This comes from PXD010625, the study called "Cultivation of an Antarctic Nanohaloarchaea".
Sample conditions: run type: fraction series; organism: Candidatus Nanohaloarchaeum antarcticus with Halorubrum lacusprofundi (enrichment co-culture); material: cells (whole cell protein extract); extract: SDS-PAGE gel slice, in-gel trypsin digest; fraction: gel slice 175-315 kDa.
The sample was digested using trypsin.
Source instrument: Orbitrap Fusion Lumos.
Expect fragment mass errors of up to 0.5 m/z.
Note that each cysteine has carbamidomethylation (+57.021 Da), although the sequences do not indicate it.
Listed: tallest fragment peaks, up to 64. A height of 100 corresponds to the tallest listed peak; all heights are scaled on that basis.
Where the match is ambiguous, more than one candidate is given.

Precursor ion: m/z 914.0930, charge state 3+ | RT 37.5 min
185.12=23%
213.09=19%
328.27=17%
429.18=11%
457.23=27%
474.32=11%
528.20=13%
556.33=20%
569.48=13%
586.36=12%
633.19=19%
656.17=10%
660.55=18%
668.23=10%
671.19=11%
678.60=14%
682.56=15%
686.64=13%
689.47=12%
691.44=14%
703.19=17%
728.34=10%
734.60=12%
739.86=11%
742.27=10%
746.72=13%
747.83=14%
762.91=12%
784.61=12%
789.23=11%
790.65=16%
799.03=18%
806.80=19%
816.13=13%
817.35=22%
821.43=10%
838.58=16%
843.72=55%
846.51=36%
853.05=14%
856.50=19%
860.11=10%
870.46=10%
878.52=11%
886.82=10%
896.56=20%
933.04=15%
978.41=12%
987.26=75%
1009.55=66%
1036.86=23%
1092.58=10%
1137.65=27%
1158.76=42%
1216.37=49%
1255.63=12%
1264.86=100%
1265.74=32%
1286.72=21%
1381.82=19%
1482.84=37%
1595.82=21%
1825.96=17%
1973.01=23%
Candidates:
1) IVPDDEVFDDLTDEKYGEWVAER (prob. 0.99)
Theoretical neutral mass: 2739.2552 Da
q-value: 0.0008
Peak assignments: y4 (474.32), y9++ (569.48), y5 (660.55), y11-H2O++ (682.56), y11++ or y17+++ (691.44), y18+++ (734.60), y12++ (742.27), y21+++ (843.72), y7 (846.51), y16++ (987.26), y8 (1009.55), y17++ (1036.86), y9 (1137.65), y19++ (1158.76), y20++ (1216.37), y21-H2O++ (1255.63), y21++ (1264.86), y11 (1381.82), y12 (1482.84), y13 (1595.82), y15 (1825.96), y16 (1973.01)